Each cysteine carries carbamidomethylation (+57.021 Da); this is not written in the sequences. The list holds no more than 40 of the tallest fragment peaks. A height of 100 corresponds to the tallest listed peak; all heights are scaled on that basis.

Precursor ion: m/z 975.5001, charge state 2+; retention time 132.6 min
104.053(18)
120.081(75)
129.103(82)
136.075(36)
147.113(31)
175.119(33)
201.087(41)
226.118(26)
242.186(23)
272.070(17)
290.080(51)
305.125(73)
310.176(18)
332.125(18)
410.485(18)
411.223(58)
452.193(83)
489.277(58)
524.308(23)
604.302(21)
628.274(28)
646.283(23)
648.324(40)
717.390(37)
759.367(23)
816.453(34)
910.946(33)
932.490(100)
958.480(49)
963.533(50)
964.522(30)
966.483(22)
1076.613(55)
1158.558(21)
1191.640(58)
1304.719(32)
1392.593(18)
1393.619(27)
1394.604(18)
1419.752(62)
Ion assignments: 175.119 y1 +R; 489.277 y4 +NSI; 604.302 y5 +D; 717.390 y6 +L; 816.453 y7 +V; 963.533 y8 +F; 1076.613 y9 +L; 1191.640 y10 +D; 1304.719 y11 +L; 1419.752 y12 +D; 290.080 b2 +EC; 646.283 b5 +LKD; 759.367 b6 +L; 272.070 b2-H2O; 628.274 b5-H2O; 966.483 precursor-H2O²⁺; 242.186 LK internal; 120.081 immonium F
Top hit: ECLKDLDLFVLDNSIR (confident, 99%)
Chemical formula: C85H140N22O28S | Theoretical neutral mass: 1948.9928 Da | Explained intensity: 45% | Backbone bonds with an ion: 11 of 15 | Termini: one end was not made by the enzyme

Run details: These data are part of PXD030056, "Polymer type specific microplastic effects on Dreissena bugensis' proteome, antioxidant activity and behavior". The biological material was derived from Dreissena rostriformis bugensis. Sample conditions: material: digestive gland. Proteolytic enzyme: trypsin. Acquisition instrument: Q Exactive HF-X.